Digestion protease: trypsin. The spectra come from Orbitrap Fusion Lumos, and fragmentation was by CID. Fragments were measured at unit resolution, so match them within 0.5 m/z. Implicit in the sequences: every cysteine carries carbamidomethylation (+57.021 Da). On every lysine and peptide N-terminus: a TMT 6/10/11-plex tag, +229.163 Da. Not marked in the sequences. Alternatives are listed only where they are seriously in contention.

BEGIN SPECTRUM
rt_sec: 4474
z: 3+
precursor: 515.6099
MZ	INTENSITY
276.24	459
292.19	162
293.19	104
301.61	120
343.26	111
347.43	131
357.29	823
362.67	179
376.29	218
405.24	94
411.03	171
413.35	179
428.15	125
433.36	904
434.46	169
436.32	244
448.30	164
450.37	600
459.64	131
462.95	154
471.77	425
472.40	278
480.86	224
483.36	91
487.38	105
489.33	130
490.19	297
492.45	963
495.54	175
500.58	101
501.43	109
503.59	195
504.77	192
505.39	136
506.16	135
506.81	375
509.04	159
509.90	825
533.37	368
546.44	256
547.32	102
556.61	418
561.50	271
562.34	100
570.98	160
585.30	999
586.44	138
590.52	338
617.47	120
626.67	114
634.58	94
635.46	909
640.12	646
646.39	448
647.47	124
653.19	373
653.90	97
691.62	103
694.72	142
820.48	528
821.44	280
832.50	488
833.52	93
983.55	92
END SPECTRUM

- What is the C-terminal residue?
  Residue: lysine (K).

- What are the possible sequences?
  WEEFYQGK [99%]

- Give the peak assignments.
  y4++ 362.67; y1 376.29; y2 433.36; y2 iso1 434.46; y5++ 436.32; p-H2O+++ 509.90; b6++ or y7-H2O++ 556.61; y3 561.50; y3 iso1 562.34; b7++ 585.30; a3 646.39